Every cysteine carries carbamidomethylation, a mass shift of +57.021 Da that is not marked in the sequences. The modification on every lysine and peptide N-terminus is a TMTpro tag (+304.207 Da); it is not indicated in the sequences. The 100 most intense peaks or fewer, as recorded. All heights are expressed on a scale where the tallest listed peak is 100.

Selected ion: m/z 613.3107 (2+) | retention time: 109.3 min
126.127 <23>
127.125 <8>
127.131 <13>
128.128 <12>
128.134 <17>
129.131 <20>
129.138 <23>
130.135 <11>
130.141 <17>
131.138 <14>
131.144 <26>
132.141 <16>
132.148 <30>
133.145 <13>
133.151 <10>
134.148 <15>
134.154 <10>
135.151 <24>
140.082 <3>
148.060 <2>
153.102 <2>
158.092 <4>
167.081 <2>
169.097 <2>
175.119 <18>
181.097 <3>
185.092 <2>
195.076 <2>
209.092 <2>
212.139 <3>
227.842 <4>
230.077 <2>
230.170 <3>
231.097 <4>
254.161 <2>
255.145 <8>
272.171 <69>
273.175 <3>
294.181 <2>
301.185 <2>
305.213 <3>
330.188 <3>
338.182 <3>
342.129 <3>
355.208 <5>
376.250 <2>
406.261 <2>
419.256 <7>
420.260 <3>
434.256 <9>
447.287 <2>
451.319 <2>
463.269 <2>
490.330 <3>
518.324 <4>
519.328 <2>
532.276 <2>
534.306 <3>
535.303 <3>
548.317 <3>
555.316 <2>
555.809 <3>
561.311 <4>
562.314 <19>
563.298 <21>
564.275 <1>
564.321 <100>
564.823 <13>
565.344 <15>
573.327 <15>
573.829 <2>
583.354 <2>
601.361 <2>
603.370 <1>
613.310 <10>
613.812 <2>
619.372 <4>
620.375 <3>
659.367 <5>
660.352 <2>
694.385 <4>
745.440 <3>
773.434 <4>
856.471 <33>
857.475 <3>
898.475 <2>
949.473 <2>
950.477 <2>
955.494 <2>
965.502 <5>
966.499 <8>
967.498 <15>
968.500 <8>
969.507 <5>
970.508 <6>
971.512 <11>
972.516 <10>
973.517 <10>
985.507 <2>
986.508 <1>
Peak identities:
reporter ion 126.127
reporter ion 127.125
reporter ion 127.131
reporter ion 128.128
reporter ion 128.134
reporter ion 129.131
reporter ion 129.138
reporter ion 130.135
reporter ion 130.141
reporter ion 131.138
reporter ion 131.144
reporter ion 132.141
reporter ion 132.148
reporter ion 133.145
reporter ion 133.151
reporter ion 134.148
reporter ion 134.154
reporter ion 135.151
y1-NH3 158.092
y1 175.119
y2-H2O 254.161
y2-NH3 255.145
y2 272.171
y2 M+1 273.175
whole tag 305.213
y3-H3PO4 355.208
a1 406.261
b1 434.256
a2 535.303
b2 563.298
p-H3PO4²⁺ 564.321
p-H3PO4²⁺ M+1 564.823
y5-H3PO4 565.344
p²⁺ 613.310
p²⁺ M+1 613.812
b3 660.352
y6-H3PO4 694.385
a4 745.440
b4 773.434
b5-H3PO4 856.471
b5-H3PO4 M+1 857.475
Peptide: EEPLT[+79.9663]PR
Posterior probability: 0.98
Modified residues: phosphorylation on T5
Chemical formula: C44[13C]7H86N11[15N]2O19P
Intensity explained: 73%
Bonds covered: 6 of 6
From protein: Phosphatidylinositol 3,4,5-trisphosphate 5-phosphatase 2 (INPPL1, O15357)
Location: 954-960
Organism: Homo sapiens
Observed mass: 1224.607 Da
Residues the ladder does not order: none

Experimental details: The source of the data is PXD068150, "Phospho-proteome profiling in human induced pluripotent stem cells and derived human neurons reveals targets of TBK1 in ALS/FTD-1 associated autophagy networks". The sample comes from Homo sapiens. Cell pellets lysed in guanidine HCl, reduced, alkylated, LysC/trypsin digested, TMTpro 18-plex labelled and pooled; TiO2 phosphopeptide enrichment with flow-through kept; high-pH reversed-phase fractionation; Orbitrap LC-MS/MS with HCD MS2. Sample conditions: method: TMTpro 18-plex, Orbitrap HCD MS2. Proteolytic enzyme: trypsin. Fragmentation | HCD.